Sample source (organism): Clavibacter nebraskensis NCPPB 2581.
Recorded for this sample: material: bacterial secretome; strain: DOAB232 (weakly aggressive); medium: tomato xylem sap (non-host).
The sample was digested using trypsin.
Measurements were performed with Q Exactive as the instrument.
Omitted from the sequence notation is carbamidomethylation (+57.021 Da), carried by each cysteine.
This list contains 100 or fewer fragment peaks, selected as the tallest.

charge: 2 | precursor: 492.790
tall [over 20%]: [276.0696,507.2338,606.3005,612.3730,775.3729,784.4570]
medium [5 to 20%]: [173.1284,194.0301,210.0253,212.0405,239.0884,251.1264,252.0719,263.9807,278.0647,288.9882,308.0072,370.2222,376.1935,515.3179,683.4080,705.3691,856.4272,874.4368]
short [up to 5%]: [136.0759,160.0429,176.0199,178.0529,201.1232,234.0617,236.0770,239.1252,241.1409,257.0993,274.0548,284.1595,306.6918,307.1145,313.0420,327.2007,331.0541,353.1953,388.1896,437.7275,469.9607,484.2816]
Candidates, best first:
#1 TVTAPPGLTK	90%
Modifications: none
Chemical formula: C44H77N11O14
Backbone bonds with an ion: 4 of 9
Source protein: Conserved secreted protein (CMN_02443, A0AAI8ZK09)
Neutral mass: 983.565 Da
Residues the ladder does not order: T1-V2, P6-K10
Assigned peaks:
ion	m/z
a2	173.13
b2	201.12
b3-H2O	284.16
y6^2	306.69
precursor-NH3^2	484.28
y5	515.32
y6	612.37
y7	683.41
y8	784.46